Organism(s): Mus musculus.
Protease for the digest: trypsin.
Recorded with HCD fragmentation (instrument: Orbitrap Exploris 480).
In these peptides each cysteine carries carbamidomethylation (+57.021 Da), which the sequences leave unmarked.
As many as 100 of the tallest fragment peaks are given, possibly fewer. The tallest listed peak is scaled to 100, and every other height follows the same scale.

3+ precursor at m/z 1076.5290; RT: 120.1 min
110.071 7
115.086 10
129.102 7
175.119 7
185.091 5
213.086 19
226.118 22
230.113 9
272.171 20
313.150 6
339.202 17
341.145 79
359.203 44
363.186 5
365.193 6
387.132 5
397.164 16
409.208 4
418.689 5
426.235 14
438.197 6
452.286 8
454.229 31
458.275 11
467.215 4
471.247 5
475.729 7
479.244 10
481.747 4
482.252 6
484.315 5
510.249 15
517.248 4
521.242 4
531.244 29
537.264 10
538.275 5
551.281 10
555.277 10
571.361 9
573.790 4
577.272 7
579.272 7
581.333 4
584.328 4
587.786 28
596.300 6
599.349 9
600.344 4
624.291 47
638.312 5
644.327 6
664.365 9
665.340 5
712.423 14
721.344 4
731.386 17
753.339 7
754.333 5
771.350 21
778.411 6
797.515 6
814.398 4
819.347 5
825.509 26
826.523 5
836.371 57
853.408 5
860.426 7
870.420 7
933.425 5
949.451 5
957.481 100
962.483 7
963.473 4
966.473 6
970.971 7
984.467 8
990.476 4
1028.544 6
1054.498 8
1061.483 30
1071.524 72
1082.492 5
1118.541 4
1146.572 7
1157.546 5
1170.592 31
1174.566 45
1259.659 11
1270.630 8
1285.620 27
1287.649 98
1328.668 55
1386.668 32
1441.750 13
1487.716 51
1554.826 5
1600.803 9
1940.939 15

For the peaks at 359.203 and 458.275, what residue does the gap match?
The gap comes to 99.072. The residue that fits is valine (V), residue mass 99.068.

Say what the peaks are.
imm(H) 110.071 | y1 175.119 | internal SP 185.091 | internal PD 213.086 | internal PQ 226.118 | y2 272.171 | internal PQL 339.202 | internal DPQ 341.145 | y3 359.203 | internal HLN 365.193 | internal PEC 387.132 | b3 397.164 | b7²⁺ 418.689 | internal PDPQ 438.197 | internal PQLI 452.286 | internal DPQL 454.229 | y4 458.275 | b8²⁺ 467.215 | y8²⁺ 479.244 | a4 482.252 | b4 510.249 | b9²⁺ 531.244 | internal PDPQL 551.281 | internal PDQIT 555.277 | y5 571.361 | b10-NH3²⁺ 579.272 | b10²⁺ 587.786 | a5 596.300 | b5 624.291 | b11²⁺ 644.327 | internal PDPQLI 664.365 | b6 721.344 | y6 731.386 | b14²⁺ 814.398 | b7-NH3 819.347 | b7 836.371 | y7 860.426 | b8 933.425 | y8 957.481 | b17-NH3²⁺ 963.473 | y17²⁺ 970.971 | y9-NH3 1054.498 | b9 1061.483 | y9 1071.524 | a10 1146.572 | b10-NH3 1157.546 | y10 1170.592 | b10 1174.566 | a11 1259.659 | b11-NH3 1270.630 | y11 1285.620 | b11 1287.649 | y12 1386.668 | y13 1487.716 | y14 1600.803 | y17 1940.939

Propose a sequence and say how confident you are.
MQHLNPDPQLIPDQITTDVNPECLVSPR [0.99]

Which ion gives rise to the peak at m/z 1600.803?
m/z 1600.803 is assigned as y14, that is, the last 14 residues (ITTDVNPECLVSPR), charge 1+.

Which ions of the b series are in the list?
b3, b4, b5, b6, b7, b8, b9, b10, b11 and b14.